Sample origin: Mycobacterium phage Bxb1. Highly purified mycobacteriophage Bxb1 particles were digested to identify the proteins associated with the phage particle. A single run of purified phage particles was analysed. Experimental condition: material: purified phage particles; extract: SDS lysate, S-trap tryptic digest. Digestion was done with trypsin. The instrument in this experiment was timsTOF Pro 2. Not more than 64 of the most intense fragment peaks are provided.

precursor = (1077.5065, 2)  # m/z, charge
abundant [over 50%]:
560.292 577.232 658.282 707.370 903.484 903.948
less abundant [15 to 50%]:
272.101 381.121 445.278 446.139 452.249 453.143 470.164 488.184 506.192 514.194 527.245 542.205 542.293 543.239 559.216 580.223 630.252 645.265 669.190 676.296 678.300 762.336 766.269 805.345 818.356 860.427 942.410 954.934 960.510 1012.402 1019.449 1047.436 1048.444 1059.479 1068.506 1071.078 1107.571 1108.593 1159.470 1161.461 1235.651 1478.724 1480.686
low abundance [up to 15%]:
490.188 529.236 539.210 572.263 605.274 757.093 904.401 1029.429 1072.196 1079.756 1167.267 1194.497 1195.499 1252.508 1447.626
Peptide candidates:
- ESMSAAVENQFGPVFDQLGK (0.99)
Elemental formula: C94H144N24O32S
Calculated monoisotopic mass: 2153.0099 Da
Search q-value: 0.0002
From protein: Tapemeasure protein (22, Q9B099)
Position in protein: 163-182
Species: Mycobacterium phage
Precursor neutral mass: 2152.998 Da
Order not shown by the fragments: E1-M3, P13-V14, F15-D16, Q17-K20
Peak annotations:
445.278 → y4
707.370 → y6 +FD
903.484 → y8 +PV
960.510 → y9 +G
1107.571 → y10 +F
1235.651 → y11 +Q
1478.724 → y13 +EN
860.427 → y16^2+ +AAV
903.948 → y17^2+ +S
506.192 → b5
577.232 → b6 +A
676.296 → b7 +V
805.345 → b8 +E
1047.436 → b10 +NQ
1194.497 → b11 +F
1447.626 → b14 +GPV
542.293 → y5-H2O
488.184 → b5-H2O
559.216 → b6-H2O
658.282 → b7-H2O
1029.429 → b10-H2O
1068.506 → p-H2O^2+
1048.444 → b10 iso1
1195.499 → b11 iso1